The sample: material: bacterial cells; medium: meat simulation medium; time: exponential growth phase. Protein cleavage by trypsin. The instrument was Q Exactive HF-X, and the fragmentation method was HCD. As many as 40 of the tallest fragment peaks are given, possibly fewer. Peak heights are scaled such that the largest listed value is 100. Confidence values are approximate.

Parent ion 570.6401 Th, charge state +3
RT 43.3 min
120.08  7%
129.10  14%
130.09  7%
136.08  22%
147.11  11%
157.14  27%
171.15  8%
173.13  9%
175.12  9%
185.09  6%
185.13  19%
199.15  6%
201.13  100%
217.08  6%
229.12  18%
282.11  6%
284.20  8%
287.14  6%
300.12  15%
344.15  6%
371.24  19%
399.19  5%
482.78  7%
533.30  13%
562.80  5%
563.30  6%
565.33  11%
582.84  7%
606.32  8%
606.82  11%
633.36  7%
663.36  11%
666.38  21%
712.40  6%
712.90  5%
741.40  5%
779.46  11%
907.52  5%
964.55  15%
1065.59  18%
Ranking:
  DIDTTVTGQITGHPVR: secure
Chemical formula: C72H120N22O26 | Precursor error: +14.1 ppm | Precursor neutral mass: 1708.898 Da | Residues whose order the peaks leave open: D1-I2, G12-H13, P14-V15
Peak assignments: y1 = 175.12, a2 = 201.13, DT internal = 217.08, b2 = 229.12, TGQ internal = 287.14, b3 = 344.15, y3 = 371.24, y9++ = 482.78, y10++ = 533.30, y5 = 565.33, y11++ = 582.84, y12++ = 633.36, y6 = 666.38, y14++ = 741.40, y7 = 779.46, y8 = 907.52, y9 = 964.55, y10 = 1065.59